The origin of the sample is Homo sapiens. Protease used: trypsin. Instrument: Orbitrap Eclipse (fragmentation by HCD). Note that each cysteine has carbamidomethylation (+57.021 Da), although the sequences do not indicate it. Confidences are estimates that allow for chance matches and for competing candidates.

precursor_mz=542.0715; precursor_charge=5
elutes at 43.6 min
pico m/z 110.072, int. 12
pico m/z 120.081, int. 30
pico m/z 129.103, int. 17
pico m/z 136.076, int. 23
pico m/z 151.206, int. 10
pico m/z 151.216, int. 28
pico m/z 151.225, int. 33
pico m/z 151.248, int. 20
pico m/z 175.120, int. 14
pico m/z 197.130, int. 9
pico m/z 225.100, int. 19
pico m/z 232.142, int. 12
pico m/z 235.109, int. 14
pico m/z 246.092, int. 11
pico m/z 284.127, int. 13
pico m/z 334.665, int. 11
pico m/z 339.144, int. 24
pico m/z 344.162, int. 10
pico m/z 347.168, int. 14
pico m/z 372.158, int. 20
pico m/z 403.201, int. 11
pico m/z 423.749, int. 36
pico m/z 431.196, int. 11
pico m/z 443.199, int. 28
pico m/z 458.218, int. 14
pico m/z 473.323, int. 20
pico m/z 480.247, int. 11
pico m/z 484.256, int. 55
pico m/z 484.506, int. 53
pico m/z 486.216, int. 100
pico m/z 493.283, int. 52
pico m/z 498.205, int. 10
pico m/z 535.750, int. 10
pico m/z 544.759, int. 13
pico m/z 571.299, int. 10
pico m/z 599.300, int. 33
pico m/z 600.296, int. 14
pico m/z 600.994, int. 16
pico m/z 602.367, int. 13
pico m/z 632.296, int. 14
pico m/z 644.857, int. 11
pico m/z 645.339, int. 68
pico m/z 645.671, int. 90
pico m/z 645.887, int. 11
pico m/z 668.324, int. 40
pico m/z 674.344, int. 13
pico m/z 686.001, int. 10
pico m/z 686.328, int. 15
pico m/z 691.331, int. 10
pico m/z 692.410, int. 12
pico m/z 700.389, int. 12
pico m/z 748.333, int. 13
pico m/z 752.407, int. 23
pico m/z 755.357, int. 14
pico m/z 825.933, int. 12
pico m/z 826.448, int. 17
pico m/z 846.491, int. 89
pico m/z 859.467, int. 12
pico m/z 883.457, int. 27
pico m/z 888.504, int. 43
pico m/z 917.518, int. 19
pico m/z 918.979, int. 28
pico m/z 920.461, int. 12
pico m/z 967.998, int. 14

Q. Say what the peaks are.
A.
  486.22 b5
  645.67 y17^3 13C
  846.49 y7
  645.34 y17^3
  668.32 b7-H2O
  423.75 y7^2
  599.30 b6
  120.08 imm F
  918.98 y16^2
  883.46 y15^2
  339.14 b4
  752.41 y13^2
  473.32 y4
  917.52 y8
  225.10 b2
  686.33 b7
  235.11 int. FS
  755.36 b8-H2O
  458.22 a5
  175.12 y1
  284.13 int. PAD
  674.34 y18^3
  602.37 y5
  700.39 y12-NH3^2
  110.07 imm H
  825.93 y14^2
  431.20 int. PADF
  334.67 b7-H2O^2
  644.86 y11^2
  571.30 a6

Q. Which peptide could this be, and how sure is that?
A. HSGGFLSSPADFSQENKAPFEAVKR [99%]

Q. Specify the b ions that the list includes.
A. b2, b4, b5, b6 and b7.